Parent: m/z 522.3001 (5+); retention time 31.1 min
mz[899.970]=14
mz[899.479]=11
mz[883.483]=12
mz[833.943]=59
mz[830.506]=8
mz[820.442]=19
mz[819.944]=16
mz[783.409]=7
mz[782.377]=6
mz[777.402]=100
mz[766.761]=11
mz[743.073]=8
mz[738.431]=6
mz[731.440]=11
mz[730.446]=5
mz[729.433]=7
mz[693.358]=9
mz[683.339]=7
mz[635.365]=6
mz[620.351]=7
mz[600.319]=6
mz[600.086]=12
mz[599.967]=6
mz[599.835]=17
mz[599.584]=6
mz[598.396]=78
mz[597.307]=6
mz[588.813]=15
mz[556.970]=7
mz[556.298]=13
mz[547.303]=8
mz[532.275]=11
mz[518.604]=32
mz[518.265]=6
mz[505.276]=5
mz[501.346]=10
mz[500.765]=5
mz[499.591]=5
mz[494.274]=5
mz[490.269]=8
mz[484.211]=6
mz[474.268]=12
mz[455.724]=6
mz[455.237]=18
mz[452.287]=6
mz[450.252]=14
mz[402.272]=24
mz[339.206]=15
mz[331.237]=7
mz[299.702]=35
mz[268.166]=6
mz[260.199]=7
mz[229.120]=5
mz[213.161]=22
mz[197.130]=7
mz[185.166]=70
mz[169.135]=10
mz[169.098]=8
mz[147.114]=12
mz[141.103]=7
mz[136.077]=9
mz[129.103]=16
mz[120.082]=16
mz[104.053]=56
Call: LVPAEADKAFHRPYLGIMPVAALK [0.90]
Mass error: +9.0 ppm; Intensity explained: 43%; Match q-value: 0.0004; Protein match: Uncharacterized protein (C3Y92_08860, A0A4P6I0Q9); Protein positions: 54-77; Observed mass: 2606.464 Da; Residues whose order the peaks leave open: L1-V2, E5-G16
Explained peaks: y1 147.11, y2 260.20, y3 331.24, y4 402.27, y5 501.35, y6 598.40, y6²⁺ 299.70, y7 729.43, y20³⁺ 743.07, y21³⁺ 766.76, b2 213.16, b16²⁺ 883.48, y1-H2O 129.10, a2 185.17, int. VPA 268.17, int. PVAA 339.21, int. PAEAD 484.21, immonium M 104.05, immonium F 120.08, immonium Y 136.08

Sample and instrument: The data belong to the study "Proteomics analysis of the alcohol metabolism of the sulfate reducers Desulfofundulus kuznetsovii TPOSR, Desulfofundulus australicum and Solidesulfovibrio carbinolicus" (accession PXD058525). The sample: material: cells; genotype: wild type; treatment: electron donor: methanol; dose: 20 mM; medium: sulfate basal medium with cobalt and vitamin B12; time: mid-exponential phase. Protease for the digest: trypsin. MS/MS on Orbitrap Exploris 480, fragmentation by HCD.